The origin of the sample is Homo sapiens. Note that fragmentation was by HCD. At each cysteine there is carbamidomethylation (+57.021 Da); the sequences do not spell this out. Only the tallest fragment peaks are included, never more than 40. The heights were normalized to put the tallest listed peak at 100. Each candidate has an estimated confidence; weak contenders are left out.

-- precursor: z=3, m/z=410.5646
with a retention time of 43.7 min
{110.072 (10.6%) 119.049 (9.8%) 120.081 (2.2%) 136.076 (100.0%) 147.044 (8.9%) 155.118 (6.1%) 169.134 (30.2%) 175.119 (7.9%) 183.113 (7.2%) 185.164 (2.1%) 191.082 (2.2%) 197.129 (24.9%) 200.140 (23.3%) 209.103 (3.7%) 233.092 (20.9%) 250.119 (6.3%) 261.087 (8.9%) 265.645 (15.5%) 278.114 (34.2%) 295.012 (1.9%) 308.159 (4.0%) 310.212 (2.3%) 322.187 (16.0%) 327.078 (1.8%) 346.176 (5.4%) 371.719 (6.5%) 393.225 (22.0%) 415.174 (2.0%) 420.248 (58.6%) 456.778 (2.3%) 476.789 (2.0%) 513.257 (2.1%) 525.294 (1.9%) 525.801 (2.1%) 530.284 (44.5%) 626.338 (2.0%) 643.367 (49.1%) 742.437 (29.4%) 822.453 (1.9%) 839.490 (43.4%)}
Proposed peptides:
1) YNIPVIHAFR (0.99)
Elemental formula: C59H88N16O13
Monoisotopic mass: 1228.6717 Da
Intensity explained: 84%
Taxon: Homo sapiens
Precursor neutral mass: 1228.672 Da
Annotation: imm. H 110.072 | imm. F 120.081 | imm. Y 136.076 | PV-CO internal 169.134 | y1 175.119 | PV internal 197.129 | HA internal 209.103 | a2 250.119 | b2-NH3 261.087 | y4²⁺ 265.645 | b2 278.114 | IPV internal 310.212 | y2 322.187 | y6²⁺ 371.719 | y3 393.225 | y7²⁺ 420.248 | y8²⁺ 476.789 | y4-NH3 513.257 | y9-NH3²⁺ 525.294 | y9-NH3²⁺ iso1 525.801 | y4 530.284 | y5-NH3 626.338 | y5 643.367 | y6 742.437 | y7 839.490